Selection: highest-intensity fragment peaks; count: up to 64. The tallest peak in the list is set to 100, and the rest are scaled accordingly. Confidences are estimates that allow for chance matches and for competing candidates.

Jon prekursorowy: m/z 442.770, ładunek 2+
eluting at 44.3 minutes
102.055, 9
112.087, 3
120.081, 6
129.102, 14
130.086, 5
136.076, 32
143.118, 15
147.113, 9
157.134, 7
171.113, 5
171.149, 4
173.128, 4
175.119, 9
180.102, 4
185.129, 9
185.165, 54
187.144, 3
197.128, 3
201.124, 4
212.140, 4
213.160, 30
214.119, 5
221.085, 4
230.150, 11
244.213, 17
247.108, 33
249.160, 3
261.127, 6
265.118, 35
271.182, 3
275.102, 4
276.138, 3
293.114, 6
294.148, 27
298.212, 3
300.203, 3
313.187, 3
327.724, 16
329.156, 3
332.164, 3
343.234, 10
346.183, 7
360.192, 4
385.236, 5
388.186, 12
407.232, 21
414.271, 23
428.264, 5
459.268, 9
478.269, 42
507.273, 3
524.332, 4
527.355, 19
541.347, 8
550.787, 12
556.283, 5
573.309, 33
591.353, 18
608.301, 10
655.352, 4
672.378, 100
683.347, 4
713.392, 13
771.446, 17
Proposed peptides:
* IVVNLNGR [99%]
Molecular formula: C38H69N13O11 | Monoisotopic mass: 883.5240 Da | Share of listed intensity explained: 34% | Bonds covered: 6 of 7 | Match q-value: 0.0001 | Organism: Entamoeba histolytica | Observed mass: 883.525 Da | Stretches of unproven order: N6-G7
Ion assignments: y1 +R (175.119); y3 +NG (346.183); y4 +L (459.268); y5 +N (573.309); y6 +V (672.378); y7 +V (771.446); b2 +IV (213.160); y3-NH3 (329.156); y5-NH3 (556.283); y6-NH3 (655.352); a2 (185.165); int(VVN) (313.187); R-NH3 immonium (112.087)

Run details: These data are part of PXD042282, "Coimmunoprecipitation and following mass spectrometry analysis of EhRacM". The sample analysed here came from Entamoeba histolytica HM-1:IMSS. Experimental condition: strain: HM-1:IMSS; material: trophozoites; genotype: empty vector (pEhEx-HA mock); treatment: DSP crosslinking; medium: BIS medium; extract: anti-HA co-immunoprecipitation eluate. Proteins were digested with trypsin. The mass spectrometer used for acquisition was Orbitrap Fusion Lumos.